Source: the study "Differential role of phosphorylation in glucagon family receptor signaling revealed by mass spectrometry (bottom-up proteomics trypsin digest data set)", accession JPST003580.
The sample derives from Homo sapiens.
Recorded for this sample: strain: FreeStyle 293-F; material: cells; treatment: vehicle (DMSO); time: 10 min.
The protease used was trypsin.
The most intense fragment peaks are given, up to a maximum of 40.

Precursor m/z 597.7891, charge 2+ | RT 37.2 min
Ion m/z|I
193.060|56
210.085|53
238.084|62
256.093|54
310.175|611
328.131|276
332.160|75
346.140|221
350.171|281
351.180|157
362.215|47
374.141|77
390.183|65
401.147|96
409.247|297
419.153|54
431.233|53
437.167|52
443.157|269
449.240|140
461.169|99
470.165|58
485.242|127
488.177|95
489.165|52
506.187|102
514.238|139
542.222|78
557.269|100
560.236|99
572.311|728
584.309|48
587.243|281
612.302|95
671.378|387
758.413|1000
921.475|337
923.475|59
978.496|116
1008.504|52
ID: [Carbamidomethyl]-ESYSVYVYK [highly likely, 85%]; other [less likely, 15%]
Modified residues: carbamidomethylation on the N-terminus
Mass error: +2.7 ppm
Matched intensity: 59%
Cleavages seen: 7 of 8
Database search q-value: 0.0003
Assignments: 256.093 = b2-H2O, 310.175 = y2, 332.160 = internal YSV-H2O, 350.171 = internal YSV, 409.247 = y3, 419.153 = b3-H2O, 437.167 = b3, 449.240 = internal SVYV, 506.187 = b4-H2O, 572.311 = y4, 671.378 = y5, 758.413 = y6, 921.475 = y7, 1008.504 = y8